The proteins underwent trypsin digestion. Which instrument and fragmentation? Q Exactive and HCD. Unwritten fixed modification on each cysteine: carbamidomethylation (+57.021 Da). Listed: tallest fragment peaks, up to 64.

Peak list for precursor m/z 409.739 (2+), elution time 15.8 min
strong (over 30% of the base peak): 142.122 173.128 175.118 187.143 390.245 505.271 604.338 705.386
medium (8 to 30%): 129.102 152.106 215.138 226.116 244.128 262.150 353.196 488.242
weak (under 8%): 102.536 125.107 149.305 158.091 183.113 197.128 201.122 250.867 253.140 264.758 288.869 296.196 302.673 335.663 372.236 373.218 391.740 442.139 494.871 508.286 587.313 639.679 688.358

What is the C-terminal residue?
That is arginine (R).

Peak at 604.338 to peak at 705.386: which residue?
That is a gap of 101.048, so it matches threonine (T) (residue mass 101.048).

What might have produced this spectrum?
LTVDKSR
Probability: 99%

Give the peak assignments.
158.091 -> y1-NH3 | 173.128 -> internal TV-CO | 175.118 -> y1 | 183.113 -> internal TV-H2O | 187.143 -> a2 | 197.128 -> b2-H2O | 201.122 -> internal TV | 215.138 -> b2 | 244.128 -> internal DK | 253.140 -> y4++ | 262.150 -> y2 | 296.196 -> b3-H2O | 302.673 -> y5++ | 353.196 -> y6++ | 372.236 -> y3-H2O | 373.218 -> y3-NH3 | 390.245 -> y3 | 488.242 -> y4-NH3 | 505.271 -> y4 | 587.313 -> y5-NH3 | 604.338 -> y5 | 688.358 -> y6-NH3 | 705.386 -> y6

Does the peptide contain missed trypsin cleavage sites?
missed=1; after K5.

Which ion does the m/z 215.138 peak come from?
The peak at m/z 215.138 is b2: the first 2 residues (LT), charge 1+.

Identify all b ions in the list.
b2.

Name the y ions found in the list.
y1, y2, y3, y4, y5 and y6.